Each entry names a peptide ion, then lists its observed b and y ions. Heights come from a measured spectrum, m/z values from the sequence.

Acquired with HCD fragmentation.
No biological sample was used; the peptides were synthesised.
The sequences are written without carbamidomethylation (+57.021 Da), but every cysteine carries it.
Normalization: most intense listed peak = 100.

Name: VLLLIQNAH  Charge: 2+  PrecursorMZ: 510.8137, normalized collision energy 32
156.077 28 y1+
213.160 100 b2+
227.114 13 y2+
291.653 5 y5++
326.244 39 b3+
341.157 27 y3+
348.195 3 y6++
404.737 2 y7++
439.328 7 b4+
469.215 28 y4+
582.299 79 y5+
695.383 64 y6+
808.468 66 y7+
921.552 7 y8+

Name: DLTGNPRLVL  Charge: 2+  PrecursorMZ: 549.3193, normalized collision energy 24
132.102 18 y1+
229.118 67 b2+
231.170 11 y2+
330.166 35 b3+
344.254 1 y3+
356.229 3 y6++
377.696 1 b7++
387.187 4 b4+
434.238 12 b8++
435.264 62 y8++
483.772 31 b9++
491.806 5 y9++
500.355 2 y4+
501.230 18 b5+
597.408 88 y5+
711.451 21 y6+
754.384 5 b7+
768.473 72 y7+
867.468 18 b8+
869.520 100 y8+
966.537 15 b9+

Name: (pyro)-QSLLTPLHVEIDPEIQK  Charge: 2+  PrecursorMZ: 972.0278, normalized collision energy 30
147.113 13 y1+
275.171 28 y2+
312.155 7 b3+
388.255 19 y3+
425.239 14 b4+
526.287 27 b5+
604.320 13 y10++
614.351 100 y5+
709.388 36 y12++
729.378 7 y6+
759.912 16 y13++
873.483 22 b8+
1070.573 15 y9+
1101.594 8 b10+
1214.678 14 b11+
1329.705 77 b12+
1417.769 30 y12+
1555.800 22 b14+
1668.884 19 b15+

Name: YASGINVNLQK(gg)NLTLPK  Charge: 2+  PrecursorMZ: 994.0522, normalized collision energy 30
147.113 9 y1+
235.108 14 b2+
244.166 100 y2+
322.140 4 b3+
357.250 20 y3+
379.161 16 b4+
458.297 12 y4+
492.245 10 b5+
571.381 6 y5+
606.288 8 b6+
641.878 3 y10++
685.424 18 y6+
705.357 12 b7+
748.433 7 y12++
765.407 2 b13++
804.975 2 y13++
819.400 4 b8+
833.486 4 y14++
877.002 8 y15++
912.521 4 y16++
927.562 17 y7+
932.484 4 b9+
1055.621 17 y8+
1060.542 3 b10+
1168.705 15 y9+
1282.748 39 y10+
1302.680 3 b11+
1381.816 11 y11+
1495.859 21 y12+
1665.965 2 y14+

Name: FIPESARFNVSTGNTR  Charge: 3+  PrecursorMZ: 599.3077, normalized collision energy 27
261.160 7 b2+
447.231 2 y4+
548.279 3 y5+
611.818 1 y11++
635.311 5 y6+
655.334 19 y12++
719.855 11 y13++
768.382 100 y14++

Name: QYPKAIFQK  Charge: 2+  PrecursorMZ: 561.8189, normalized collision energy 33
147.113 26 y1+
275.171 9 y2+
292.129 12 b2+
367.732 1 y6++
416.258 38 y7++
422.240 29 y3+
497.790 4 y8++
535.324 12 y4+
606.361 30 y5+
734.456 14 y6+
831.509 100 y7+
848.466 3 b7+
976.525 2 b8+
994.572 3 y8+

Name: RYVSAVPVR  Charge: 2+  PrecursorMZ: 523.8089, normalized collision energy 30
175.119 100 y1+
676.378 80 b6+
872.499 40 b8+
890.509 40 y8+

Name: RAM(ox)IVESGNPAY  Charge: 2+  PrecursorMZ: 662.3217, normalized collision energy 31
182.081 5 y1+
253.118 6 y2+
350.171 51 y3+
358.692 3 b6++
375.181 2 b3+
402.208 3 b7++
464.214 1 y4+
487.740 8 b9++
488.265 6 b4+
536.266 9 b10++
571.785 3 b11++
587.333 15 b5+
716.376 17 b6+
803.408 5 b7+
860.429 12 b8+
974.472 100 b9+
1142.562 3 b11+

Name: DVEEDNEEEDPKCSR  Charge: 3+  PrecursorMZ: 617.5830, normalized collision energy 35
175.119 9 y1+
215.103 25 b2+
262.151 7 y2+
324.168 28 y5++
344.145 3 b3+
422.182 19 y3+
446.203 1 y7++
510.724 7 y8++
550.277 5 y4+
575.246 4 y9++
632.267 9 y10++
647.329 100 y5+
689.781 12 y11++
754.302 8 y12++
762.356 12 y6+
818.823 11 y13++
891.399 14 y7+
1020.441 16 y8+
1149.484 5 y9+
1263.527 3 y10+

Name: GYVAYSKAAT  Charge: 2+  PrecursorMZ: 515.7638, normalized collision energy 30
120.066 30 y1+
191.103 4 y2+
221.092 100 b2+
320.160 63 b3+
320.669 4 y6++
385.198 1 b7++
390.235 14 y4+
391.198 14 b4+
405.721 3 y8++
477.267 32 y5+
554.261 3 b5+
640.330 63 y6+
711.367 74 y7+
810.436 18 y8+
840.425 7 b8+
911.462 5 b9+

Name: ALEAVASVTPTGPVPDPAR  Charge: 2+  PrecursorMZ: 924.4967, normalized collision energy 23
175.119 2 y1+
185.128 4 b2+
314.171 7 b3+
343.209 13 y3+
385.208 19 b4+
484.277 30 b5+
554.293 2 y11++
642.346 17 b7+
654.357 2 y6+
682.862 2 y14++
732.396 2 y15++
741.414 12 b8+
751.410 5 y7+
767.915 2 y16++
808.431 7 y8+
832.436 4 y17++
842.462 29 b9+
909.479 2 y9+
1006.532 91 y10+
1040.562 1 b11+
1107.579 100 y11+
1206.648 19 y12+
1293.705 38 b14+
1364.717 34 y14+
1463.785 4 y15+

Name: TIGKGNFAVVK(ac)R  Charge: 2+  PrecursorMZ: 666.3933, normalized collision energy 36
175.119 25 y1+
215.139 22 b2+
272.160 4 b3+
345.224 10 y2+
444.293 16 y3+
530.817 13 y9++
543.361 18 y4+
559.327 17 y10++
614.398 33 y5+
761.467 23 y6+
875.510 27 y7+
932.531 100 y8+
987.562 5 b10+
1060.626 5 y9+
1117.648 61 y10+

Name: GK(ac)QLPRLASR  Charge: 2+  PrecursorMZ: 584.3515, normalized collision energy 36
175.119 54 y1+
228.134 100 b2+
333.188 6 y3+
350.217 18 y6++
356.193 61 b3+
406.759 12 y7++
446.272 12 y4+
469.277 11 b4+
470.788 5 y8++
555.841 3 y9++
699.426 13 y6+
722.431 4 b6+
812.510 4 y7+
993.584 23 b9+